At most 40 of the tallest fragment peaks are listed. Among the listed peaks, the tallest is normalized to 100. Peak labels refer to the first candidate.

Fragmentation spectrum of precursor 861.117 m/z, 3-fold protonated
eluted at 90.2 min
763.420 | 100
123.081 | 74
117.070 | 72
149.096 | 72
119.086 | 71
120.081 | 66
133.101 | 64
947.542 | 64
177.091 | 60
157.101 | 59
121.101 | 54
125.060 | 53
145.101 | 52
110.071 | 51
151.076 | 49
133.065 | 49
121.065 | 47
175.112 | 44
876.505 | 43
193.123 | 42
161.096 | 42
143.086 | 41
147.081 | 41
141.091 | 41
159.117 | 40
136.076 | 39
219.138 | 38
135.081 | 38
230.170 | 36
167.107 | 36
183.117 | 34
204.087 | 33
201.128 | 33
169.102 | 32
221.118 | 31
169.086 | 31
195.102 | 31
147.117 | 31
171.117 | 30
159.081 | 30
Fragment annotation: 763.420 = b5 | 876.505 = b6 +L | 947.542 = b7 +A | 110.071 = Imm-H | 136.076 = Imm-Y | 230.170 = whole tag
Putative peptide: [TMT6plex]-GAYIELALQTYQEIVTSHSAAS (confidence 60%); else [TMT6plex]-PFAEGPLATRTVPTHMNDQNR (confidence 10%)
Neutral mass: 2580.329 Da

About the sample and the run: The material is from Mus musculus. The digestion used trypsin. Spectra were recorded on Orbitrap Exploris 240 using HCD fragmentation.